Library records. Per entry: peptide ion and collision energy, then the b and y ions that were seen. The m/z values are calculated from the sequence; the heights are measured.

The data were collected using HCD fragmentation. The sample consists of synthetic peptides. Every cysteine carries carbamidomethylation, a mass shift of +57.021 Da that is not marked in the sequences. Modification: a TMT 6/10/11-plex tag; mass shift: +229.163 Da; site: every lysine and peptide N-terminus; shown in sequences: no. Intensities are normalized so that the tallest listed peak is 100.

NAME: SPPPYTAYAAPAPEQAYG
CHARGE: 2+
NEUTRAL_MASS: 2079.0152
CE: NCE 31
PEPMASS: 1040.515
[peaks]
239.103[8%] [y2]
317.202[29%] [b1]
414.255[3%] [b2]
438.198[10%] [y4]
664.294[83%] [y6]
735.331[7%] [y7]
771.424[11%] [b5]
832.384[58%] [y8]
872.472[21%] [b6]
903.421[21%] [y9]
943.509[36%] [b7]
1106.572[35%] [b8]
1177.609[67%] [b9]
1248.646[100%] [b10]
1345.699[5%] [b11]
1416.736[38%] [b12]
END

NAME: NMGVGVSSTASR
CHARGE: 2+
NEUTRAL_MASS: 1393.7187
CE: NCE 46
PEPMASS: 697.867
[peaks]
175.119[93%] [y1]
262.151[9%] [y2]
333.188[10%] [y3]
344.213[76%] [b1]
434.236[6%] [y4]
475.254[27%] [b2]
521.268[6%] [y5]
532.275[72%] [b3]
608.300[12%] [y6]
631.344[36%] [b4]
688.365[100%] [b5]
707.368[4%] [y7]
764.390[11%] [y8]
787.433[22%] [b6]
863.458[5%] [y9]
874.465[9%] [b7]
920.480[10%] [y10]
1051.520[7%] [y11]
END

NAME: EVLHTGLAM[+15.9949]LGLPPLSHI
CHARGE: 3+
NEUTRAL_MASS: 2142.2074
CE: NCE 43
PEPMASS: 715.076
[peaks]
269.161[33%] [y2]
354.716[35%] [b4²⁺]
356.193[18%] [y3]
359.213[23%] [b1]
388.737[2%] [y7²⁺]
405.240[22%] [b5²⁺]
433.750[62%] [b6²⁺]
458.281[56%] [b2]
490.292[34%] [b7²⁺]
525.811[32%] [b8²⁺]
566.330[14%] [y5]
571.365[100%] [b3]
599.329[15%] [b9²⁺]
655.871[2%] [b10²⁺]
663.382[50%] [y6]
684.381[7%] [b11²⁺]
708.424[17%] [b4]
809.472[4%] [b5]
866.493[8%] [b6]
979.577[7%] [b7]
1050.615[4%] [b8]
END

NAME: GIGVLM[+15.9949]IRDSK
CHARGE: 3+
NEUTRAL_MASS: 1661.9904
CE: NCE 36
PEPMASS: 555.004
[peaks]
287.192[19%] [b1]
367.722[5%] [y4²⁺]
376.276[22%] [y1]
400.276[14%] [b2]
424.264[30%] [y5²⁺]
457.297[32%] [b3]
463.308[68%] [y2]
543.339[3%] [b8²⁺]
556.366[100%] [b4]
578.335[78%] [y3]
632.368[14%] [y9²⁺]
644.368[3%] [b10²⁺]
669.450[81%] [b5]
688.910[5%] [y10²⁺]
734.436[3%] [y4]
816.485[16%] [b6]
END

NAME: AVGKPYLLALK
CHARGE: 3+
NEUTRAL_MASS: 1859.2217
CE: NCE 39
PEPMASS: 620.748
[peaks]
301.207[77%] [b1]
376.276[88%] [y1]
393.786[55%] [y5²⁺]
400.276[40%] [b2]
407.781[100%] [b4²⁺]
456.308[6%] [b5²⁺]
457.297[14%] [b3]
489.360[51%] [y2]
523.844[44%] [y7²⁺]
537.839[67%] [b6²⁺]
560.397[65%] [y3]
594.381[73%] [b7²⁺]
650.923[46%] [b8²⁺]
673.481[46%] [y4]
686.442[39%] [b9²⁺]
702.473[4%] [y8²⁺]
730.984[18%] [y9²⁺]
742.984[11%] [b10²⁺]
780.518[16%] [y10²⁺]
786.565[18%] [y5]
814.555[10%] [b4]
949.628[5%] [y6]
1046.681[49%] [y7]
1074.671[3%] [b6]
1187.755[4%] [b7]
END

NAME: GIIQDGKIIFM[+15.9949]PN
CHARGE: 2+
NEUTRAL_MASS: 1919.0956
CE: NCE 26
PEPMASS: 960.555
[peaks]
230.114[11%] [y2]
287.192[1%] [b1]
377.149[7%] [y3]
400.276[8%] [b2]
513.360[6%] [b3]
524.217[3%] [y4]
585.866[3%] [b7²⁺]
637.301[2%] [y5]
641.418[5%] [b4]
642.408[10%] [b8²⁺]
698.950[27%] [b9²⁺]
756.445[30%] [b5]
760.921[1%] [y11²⁺]
772.484[32%] [b10²⁺]
846.002[100%] [b11²⁺]
894.528[2%] [b12²⁺]
1164.665[10%] [y8]
1170.725[1%] [b7]
1283.809[3%] [b8]
1396.893[3%] [b9]
END

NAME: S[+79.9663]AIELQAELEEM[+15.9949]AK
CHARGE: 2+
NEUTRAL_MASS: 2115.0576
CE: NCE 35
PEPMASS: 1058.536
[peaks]
376.276[100%] [y1]
397.169[43%] [b1]
447.313[52%] [y2]
468.206[9%] [b2]
581.290[40%] [b3]
594.348[16%] [y3]
710.332[38%] [b4]
723.391[17%] [y4]
823.416[22%] [b5]
852.433[9%] [y5]
951.475[15%] [b6]
965.518[14%] [y6]
1022.512[11%] [b7]
1094.560[8%] [y7]
1151.555[9%] [b8]
1165.597[19%] [y8]
1264.639[6%] [b9]
1293.656[6%] [y9]
1406.740[11%] [y10]
1535.782[7%] [y11]
END

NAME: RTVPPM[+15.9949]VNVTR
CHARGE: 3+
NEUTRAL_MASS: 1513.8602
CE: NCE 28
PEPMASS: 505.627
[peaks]
175.119[76%] [y1]
193.639[6%] [b1²⁺]
244.163[27%] [b2²⁺]
276.167[7%] [y2]
293.697[54%] [b3²⁺]
294.677[3%] [y5²⁺]
342.224[45%] [b4²⁺]
375.235[8%] [y3]
390.750[22%] [b5²⁺]
416.721[6%] [y7²⁺]
464.268[42%] [b6²⁺]
465.247[100%] [y8²⁺]
489.278[55%] [y4]
513.802[17%] [b7²⁺]
570.823[28%] [b8²⁺]
586.387[22%] [b3]
588.346[35%] [y5]
620.358[31%] [b9²⁺]
670.882[48%] [b10²⁺]
735.382[6%] [y6]
832.435[18%] [y7]
929.487[9%] [y8]
1028.556[6%] [y9]
END

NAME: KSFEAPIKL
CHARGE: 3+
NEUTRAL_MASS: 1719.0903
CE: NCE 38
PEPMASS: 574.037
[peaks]
294.218[7%] [b1²⁺]
337.734[14%] [b2²⁺]
350.252[10%] [y4²⁺]
385.771[1%] [y5²⁺]
411.268[19%] [b3²⁺]
475.789[100%] [b4²⁺]
489.360[32%] [y2]
511.308[62%] [b5²⁺]
559.834[20%] [b6²⁺]
587.428[6%] [b1]
602.444[9%] [y3]
616.376[12%] [b7²⁺]
674.460[2%] [b2]
699.497[60%] [y4]
770.534[27%] [y5]
821.529[3%] [b3]
899.576[7%] [y6]
950.571[13%] [b4]
1021.608[16%] [b5]
1046.645[5%] [y7]
1118.661[1%] [b6]
1133.677[7%] [y8]
1231.745[5%] [b7]
END

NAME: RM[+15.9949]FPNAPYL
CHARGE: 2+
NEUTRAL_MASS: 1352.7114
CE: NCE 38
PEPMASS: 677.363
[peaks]
132.102[5%] [y1]
295.165[57%] [y2]
386.271[15%] [b1]
389.218[3%] [b4²⁺]
392.218[100%] [y3]
446.239[61%] [b5²⁺]
463.255[18%] [y4]
481.758[41%] [b6²⁺]
530.284[40%] [b7²⁺]
611.816[15%] [b8²⁺]
674.351[7%] [y6]
680.375[6%] [b3]
821.419[4%] [y7]
891.471[14%] [b5]
962.508[23%] [b6]
END

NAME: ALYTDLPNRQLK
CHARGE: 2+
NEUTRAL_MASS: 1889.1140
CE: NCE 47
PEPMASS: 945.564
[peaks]
301.207[100%] [b1]
376.276[30%] [y1]
414.291[50%] [b2]
489.360[13%] [y2]
549.353[10%] [y7²⁺]
577.355[18%] [b3]
617.418[11%] [y3]
678.402[7%] [b4]
793.429[66%] [b5]
906.513[9%] [b6]
984.615[6%] [y6]
1097.699[18%] [y7]
END